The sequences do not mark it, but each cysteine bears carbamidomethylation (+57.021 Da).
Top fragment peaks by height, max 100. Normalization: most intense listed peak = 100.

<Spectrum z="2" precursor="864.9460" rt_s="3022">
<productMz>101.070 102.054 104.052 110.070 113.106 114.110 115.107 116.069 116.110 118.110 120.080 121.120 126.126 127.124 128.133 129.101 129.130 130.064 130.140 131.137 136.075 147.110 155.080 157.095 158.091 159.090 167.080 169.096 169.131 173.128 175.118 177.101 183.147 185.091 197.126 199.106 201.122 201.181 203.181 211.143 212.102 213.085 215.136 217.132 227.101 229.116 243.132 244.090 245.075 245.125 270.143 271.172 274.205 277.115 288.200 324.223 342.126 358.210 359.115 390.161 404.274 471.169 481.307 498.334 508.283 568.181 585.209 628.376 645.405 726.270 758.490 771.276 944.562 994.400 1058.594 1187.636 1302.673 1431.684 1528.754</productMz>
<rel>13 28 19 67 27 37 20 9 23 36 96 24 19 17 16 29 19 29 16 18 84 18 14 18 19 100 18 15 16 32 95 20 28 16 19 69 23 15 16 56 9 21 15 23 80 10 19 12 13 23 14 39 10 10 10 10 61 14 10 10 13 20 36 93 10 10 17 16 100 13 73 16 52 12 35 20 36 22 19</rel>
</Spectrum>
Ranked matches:
1) LSPEDENWIFPLIR (99%)
Calculated monoisotopic mass: 1727.8883 Da
Error: -6.3 ppm
Intensity explained: 46%
Bonds covered: 10 of 13
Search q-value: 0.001
Termini: one end was not made by the enzyme
Identified fragments:
ion	m/z
immonium E	102.054
immonium F	120.080
y1-NH3	158.091
immonium W	159.090
a2	173.128
y1	175.118
b2	201.122
y2-NH3	271.172
y2	288.200
int(PLI)	324.223
int(PED)	342.126
int(IFP)	358.210
int(DEN)	359.115
int(PEDE)	471.169
y4-NH3	481.307
y4	498.334
int(PEDEN)	585.209
y5-NH3	628.376
y5	645.405
y6	758.490
y7	944.562
y8	1058.594
y9	1187.636
y10	1302.673
y12	1528.754

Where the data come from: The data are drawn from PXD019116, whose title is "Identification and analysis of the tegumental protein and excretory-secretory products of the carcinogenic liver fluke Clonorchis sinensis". The study covers Rattus norvegicus and Clonorchis sinensis. Protease: trypsin. Tandem mass spectra were obtained on LTQ Orbitrap Elite.